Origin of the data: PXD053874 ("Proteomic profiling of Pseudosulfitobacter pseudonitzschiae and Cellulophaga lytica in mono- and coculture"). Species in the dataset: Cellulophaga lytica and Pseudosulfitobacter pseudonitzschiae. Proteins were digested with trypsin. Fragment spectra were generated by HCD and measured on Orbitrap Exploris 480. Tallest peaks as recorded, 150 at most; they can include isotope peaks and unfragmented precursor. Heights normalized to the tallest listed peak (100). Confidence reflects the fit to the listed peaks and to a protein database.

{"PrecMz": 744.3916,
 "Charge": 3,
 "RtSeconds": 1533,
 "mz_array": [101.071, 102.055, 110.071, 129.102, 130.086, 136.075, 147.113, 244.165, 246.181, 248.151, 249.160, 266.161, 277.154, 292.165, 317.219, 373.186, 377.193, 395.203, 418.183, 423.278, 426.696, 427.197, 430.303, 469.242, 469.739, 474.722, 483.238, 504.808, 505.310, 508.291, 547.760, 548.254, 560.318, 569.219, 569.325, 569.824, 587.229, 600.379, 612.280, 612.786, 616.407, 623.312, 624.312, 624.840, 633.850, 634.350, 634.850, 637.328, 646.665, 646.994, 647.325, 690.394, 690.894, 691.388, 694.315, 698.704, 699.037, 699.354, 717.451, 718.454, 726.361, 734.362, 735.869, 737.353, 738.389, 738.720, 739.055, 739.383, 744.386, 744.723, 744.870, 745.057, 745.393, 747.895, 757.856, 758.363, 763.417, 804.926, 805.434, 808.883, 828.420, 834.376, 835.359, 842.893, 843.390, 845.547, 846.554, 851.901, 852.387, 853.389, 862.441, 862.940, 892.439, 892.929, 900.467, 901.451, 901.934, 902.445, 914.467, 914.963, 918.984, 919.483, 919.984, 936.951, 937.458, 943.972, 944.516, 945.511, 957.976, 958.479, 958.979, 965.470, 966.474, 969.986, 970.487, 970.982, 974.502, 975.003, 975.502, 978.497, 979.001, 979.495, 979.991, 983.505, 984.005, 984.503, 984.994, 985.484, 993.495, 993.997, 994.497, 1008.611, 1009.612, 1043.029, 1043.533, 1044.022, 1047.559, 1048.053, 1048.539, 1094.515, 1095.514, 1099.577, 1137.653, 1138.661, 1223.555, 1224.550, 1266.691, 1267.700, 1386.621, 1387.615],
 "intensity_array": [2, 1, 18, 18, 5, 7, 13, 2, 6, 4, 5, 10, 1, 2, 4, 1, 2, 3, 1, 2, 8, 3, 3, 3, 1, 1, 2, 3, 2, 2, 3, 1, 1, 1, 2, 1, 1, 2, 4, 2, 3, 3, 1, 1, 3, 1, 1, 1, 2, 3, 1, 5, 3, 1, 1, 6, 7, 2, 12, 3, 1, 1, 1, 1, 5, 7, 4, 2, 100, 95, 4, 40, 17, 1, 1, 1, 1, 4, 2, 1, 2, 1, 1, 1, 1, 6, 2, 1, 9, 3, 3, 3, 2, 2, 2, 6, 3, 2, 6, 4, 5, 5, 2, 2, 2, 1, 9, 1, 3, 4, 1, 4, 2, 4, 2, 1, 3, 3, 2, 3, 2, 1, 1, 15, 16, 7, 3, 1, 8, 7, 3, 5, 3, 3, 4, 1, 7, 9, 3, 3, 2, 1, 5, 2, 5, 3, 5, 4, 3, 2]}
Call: HKELDNDIEEYKTSVLAVK
Posterior probability: 99%
Modifications: none
Error: +2.2 ppm
Share of listed intensity explained: 86%
Cleavages seen: 18 of 18
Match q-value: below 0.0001
Protein match: Heat shock protein 70 (Celly_2124, F0REX0)
Protein positions: 690-708
Taxon: Cellulophaga lytica
Residues whose order the peaks leave open: none
Identified fragments: prec+++ (744.386), prec+++ isotope (744.723), prec+++ 2nd isotope (745.057), imm(H) (110.071), y1-H2O (129.102), prec+++ 3rd isotope (745.393), y17++ isotope (984.005), y17++ (983.505), y1 (147.113), y7 (717.451), b2 (266.161), b7 (852.387), y18++ isotope (1048.053), b7++ (426.696), b17++ (993.495), y17++ 2nd isotope (984.503), b17++ isotope (993.997), y18+++ isotope (699.037), prec-H2O+++ isotope (738.720), y18++ (1047.559), imm(Y) (136.075), y8 (845.547), y2 (246.181), y18+++ (698.704), y11 (1266.691), b10 (1223.555), prec-H2O+++ (738.389), y1-NH3 (130.086), y12++ (690.394), y9 (1008.611), y16++ (918.984), y10 (1137.653), y16++ isotope (919.483), b8 (965.470), y3 (317.219), b10++ (612.280), y11 isotope (1267.700), b18++ isotope (1043.533), b2-H2O (248.151), b16++ isotope (958.479), y14++ (804.926), prec-H2O+++ 2nd isotope (739.055), b5 (623.312), b16++ (957.976), b9 (1094.515), y17-H2O++ isotope (975.003), y7 isotope (718.454), y17-H2O++ (974.502), b11 (1386.621), y15++ isotope (862.940), y6 (616.407), y9 isotope (1009.612), y12++ isotope (690.894), y15++ (862.441), b18++ (1043.029), b7 isotope (853.389), b7++ isotope (427.197), b17++ 2nd isotope (994.497), y11++ (633.850), b9++ (547.760), y9++ (504.808), b10 isotope (1224.550), b3 (395.203), y4 (430.303), b10++ isotope (612.786), y10++ (569.325), y14++ isotope (805.434), y10 isotope (1138.661), b11 isotope (1387.615), b8++ (483.238), y8 isotope (846.554), y17-H2O++ 2nd isotope (975.502), y8++ (423.278), prec-H2O+++ 3rd isotope (739.383), b3-H2O (377.193), y9++ isotope (505.310), b4 (508.291), b9 isotope (1095.514), b8 isotope (966.474), internal YK (292.165), y16++ 2nd isotope (919.984), b15-NH3++ (892.929), y11++ isotope (634.350), y10-H2O++ (560.318), b12++ isotope (758.363), b12++ (757.856), b14-H2O++ isotope (843.390), y11++ 2nd isotope (634.850), b6 (737.353), b14++ (851.901), b7-H2O (834.376), y10++ isotope (569.824), b8-NH3++ (474.722), b14-H2O++ (842.893), b7-NH3++ (418.183), b16++ 2nd isotope (958.979), imm(E) (102.055), b7-NH3 (835.359), b5 isotope (624.312), y11-H2O++ (624.840)